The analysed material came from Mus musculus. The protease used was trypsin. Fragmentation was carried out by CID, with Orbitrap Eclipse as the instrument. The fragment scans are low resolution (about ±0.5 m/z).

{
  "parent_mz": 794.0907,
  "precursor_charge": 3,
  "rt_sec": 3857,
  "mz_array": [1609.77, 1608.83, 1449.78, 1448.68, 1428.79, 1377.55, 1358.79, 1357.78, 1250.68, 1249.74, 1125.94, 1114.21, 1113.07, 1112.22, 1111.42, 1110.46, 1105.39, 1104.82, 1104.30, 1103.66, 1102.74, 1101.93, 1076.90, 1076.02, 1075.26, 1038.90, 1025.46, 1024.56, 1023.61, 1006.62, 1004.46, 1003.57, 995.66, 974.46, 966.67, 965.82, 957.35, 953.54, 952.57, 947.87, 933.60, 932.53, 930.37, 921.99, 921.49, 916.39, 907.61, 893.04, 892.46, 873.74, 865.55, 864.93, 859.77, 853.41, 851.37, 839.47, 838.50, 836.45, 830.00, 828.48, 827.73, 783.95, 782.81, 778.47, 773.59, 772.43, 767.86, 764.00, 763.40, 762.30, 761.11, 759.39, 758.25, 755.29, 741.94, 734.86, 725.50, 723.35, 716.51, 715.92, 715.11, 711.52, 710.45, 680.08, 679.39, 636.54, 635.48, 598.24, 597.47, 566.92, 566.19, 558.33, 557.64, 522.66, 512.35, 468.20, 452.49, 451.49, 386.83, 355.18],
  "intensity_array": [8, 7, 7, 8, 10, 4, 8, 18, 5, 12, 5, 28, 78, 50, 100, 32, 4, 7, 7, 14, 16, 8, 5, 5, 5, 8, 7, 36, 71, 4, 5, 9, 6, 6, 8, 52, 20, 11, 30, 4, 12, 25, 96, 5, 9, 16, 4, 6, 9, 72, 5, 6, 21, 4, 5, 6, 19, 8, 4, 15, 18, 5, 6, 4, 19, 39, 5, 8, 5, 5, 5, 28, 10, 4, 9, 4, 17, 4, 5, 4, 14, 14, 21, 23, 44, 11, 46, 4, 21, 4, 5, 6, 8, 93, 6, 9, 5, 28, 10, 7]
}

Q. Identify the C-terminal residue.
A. Lysine, i.e. K.

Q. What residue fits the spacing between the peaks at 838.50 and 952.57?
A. Subtraction gives 114.07, which matches the residue mass of asparagine (N) (114.04).

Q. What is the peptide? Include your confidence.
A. (tmtpro)-YEIQNAPEQAC(cam)HLAK(tmtpro)
Confidence in the match: secure
Other possibilities: none in contention

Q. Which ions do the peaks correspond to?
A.
386.83: y4 2+
451.49: y1
452.49: y1 isotope
468.20: b1
597.47: b2
635.48: y3
636.54: y3 isotope
679.39: y9 2+
710.45: b3
715.11: y10 2+
838.50: b4
839.47: b4 isotope
873.74: b12 2+
892.46: y13 2+
930.37: b13 2+
932.53: y5
933.60: y5 isotope
952.57: b5
953.54: b5 isotope
965.82: b14 2+
1003.57: y6
1004.46: y6 isotope
1006.62: b6-NH3
1023.61: b6
1024.56: b6 isotope
1249.74: b8
1250.68: b8 isotope
1357.78: y9
1358.79: y9 isotope
1428.79: y10
1448.68: b10
1449.78: b10 isotope
1608.83: b11
1609.77: b11 isotope